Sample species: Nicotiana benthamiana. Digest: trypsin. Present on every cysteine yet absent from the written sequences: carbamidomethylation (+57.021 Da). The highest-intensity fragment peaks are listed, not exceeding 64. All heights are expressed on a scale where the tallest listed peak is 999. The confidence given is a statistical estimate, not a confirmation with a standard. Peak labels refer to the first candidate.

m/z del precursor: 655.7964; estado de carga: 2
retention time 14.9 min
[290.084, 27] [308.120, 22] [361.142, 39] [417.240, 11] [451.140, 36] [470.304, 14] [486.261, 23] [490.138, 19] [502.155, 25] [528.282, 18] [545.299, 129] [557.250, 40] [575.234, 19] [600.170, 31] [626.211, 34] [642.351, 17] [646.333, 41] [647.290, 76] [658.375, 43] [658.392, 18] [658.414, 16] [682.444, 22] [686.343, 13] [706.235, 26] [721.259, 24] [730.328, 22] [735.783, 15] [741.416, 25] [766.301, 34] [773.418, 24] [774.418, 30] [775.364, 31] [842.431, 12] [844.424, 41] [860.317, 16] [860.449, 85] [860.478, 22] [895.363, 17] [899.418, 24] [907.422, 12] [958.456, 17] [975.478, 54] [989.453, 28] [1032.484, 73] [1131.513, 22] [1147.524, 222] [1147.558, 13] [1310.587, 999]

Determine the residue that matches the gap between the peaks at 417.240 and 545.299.
The gap comes to 128.059. The residue that fits is glutamine (Q), residue mass 128.059.

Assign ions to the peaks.
417.240: y3
545.299: y4
658.392: y5
773.418: y6
860.449: y7
975.478: y8
1032.484: y9
1147.524: y10
451.140: b4
766.301: b7
528.282: y4-17
842.431: y7-18
958.456: y8-17
308.120: a3
647.290: p-17^2
1310.587: p

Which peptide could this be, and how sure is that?
YN(+0.98)GDSDLQLER
Reliability: 0.99
Also possible: n/a

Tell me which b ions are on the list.
b4 and b7.

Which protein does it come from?
Tubulin beta chain (LOC104240750, A0A1U7XPH3, Nicotiana sylvestris), residues 36 to 46; number of other genes with the same peptide: 3.

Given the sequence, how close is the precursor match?
theoretical_mz=655.7966; error=-0.3 ppm.